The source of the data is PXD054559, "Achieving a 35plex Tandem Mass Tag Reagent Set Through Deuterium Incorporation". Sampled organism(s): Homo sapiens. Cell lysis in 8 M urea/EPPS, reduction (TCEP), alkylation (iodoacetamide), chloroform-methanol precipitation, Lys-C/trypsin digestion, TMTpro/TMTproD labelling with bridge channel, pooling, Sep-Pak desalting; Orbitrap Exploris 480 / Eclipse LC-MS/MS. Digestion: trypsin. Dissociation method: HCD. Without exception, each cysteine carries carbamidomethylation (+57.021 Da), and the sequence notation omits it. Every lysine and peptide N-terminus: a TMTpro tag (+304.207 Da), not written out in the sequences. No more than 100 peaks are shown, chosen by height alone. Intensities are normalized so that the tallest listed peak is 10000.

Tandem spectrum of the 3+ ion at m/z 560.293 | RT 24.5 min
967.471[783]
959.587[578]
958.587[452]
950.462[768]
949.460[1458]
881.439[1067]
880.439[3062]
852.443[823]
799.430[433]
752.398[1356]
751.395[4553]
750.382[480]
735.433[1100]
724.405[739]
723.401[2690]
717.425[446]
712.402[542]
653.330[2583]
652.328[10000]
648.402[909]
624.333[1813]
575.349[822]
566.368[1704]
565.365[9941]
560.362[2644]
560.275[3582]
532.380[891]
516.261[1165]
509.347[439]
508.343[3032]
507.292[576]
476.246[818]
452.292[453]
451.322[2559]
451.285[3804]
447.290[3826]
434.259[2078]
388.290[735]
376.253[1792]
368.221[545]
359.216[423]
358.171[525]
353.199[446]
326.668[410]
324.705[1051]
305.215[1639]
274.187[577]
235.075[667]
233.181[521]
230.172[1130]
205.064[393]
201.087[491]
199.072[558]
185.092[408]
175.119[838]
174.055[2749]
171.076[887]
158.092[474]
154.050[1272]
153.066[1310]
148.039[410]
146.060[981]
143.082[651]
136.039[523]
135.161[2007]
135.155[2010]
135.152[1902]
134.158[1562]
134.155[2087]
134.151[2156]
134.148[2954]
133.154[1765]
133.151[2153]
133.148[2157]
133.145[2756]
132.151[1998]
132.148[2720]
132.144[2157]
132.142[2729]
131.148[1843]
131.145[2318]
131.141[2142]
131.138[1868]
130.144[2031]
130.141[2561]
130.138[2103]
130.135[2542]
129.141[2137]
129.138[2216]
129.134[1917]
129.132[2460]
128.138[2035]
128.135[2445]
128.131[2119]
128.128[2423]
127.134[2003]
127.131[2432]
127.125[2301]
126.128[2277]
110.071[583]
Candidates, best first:
  EW(diox)VESM(ox)GGK, probable, 90%
Modified residues: dioxidation on W2 and oxidation on M6 | Explained intensity: 77% | Precursor neutral mass: 1677.857 Da | Order not shown by the fragments: none
Assignments: 652.328 b2, 565.365 y3, 751.395 b3, 880.439 b4, 508.343 y2, 134.148 tag reporter, 133.145 tag reporter, 132.142 tag reporter, 132.148 tag reporter, 723.401 a3, 653.330 b2 isotope, 130.141 tag reporter, 451.322 y1, 130.135 tag reporter, 129.132 tag reporter, 128.135 tag reporter, 127.131 tag reporter, 128.128 tag reporter, 131.145 tag reporter, 127.125 tag reporter, 126.128 tag reporter, 129.138 tag reporter, 132.144 tag reporter, 133.148 tag reporter, 134.151 tag reporter, 133.151 tag reporter, 131.141 tag reporter, 129.141 tag reporter, 128.131 tag reporter, 130.138 tag reporter, 134.155 tag reporter, 434.259 b1, 128.138 tag reporter, 130.144 tag reporter, 135.155 tag reporter, 135.161 tag reporter, 127.134 tag reporter, 132.151 tag reporter, 129.134 tag reporter, 135.152 tag reporter, 131.138 tag reporter, 131.148 tag reporter, 624.333 a2, 133.154 tag reporter, 566.368 y3 isotope, 305.215 intact tag, 134.158 tag reporter, 949.460 b5-H2O, 752.398 b3 isotope, 735.433 y5-CH4SO, 881.439 b4 isotope, 648.402 y4-CH4SO, 852.443 a4, 967.471 b5, 950.462 b5-H2O isotope, 724.405 a3 isotope, 235.075 int. SM(ox), 712.402 y4, 509.347 y2 isotope, 799.430 y5, 205.064 int. M(ox)G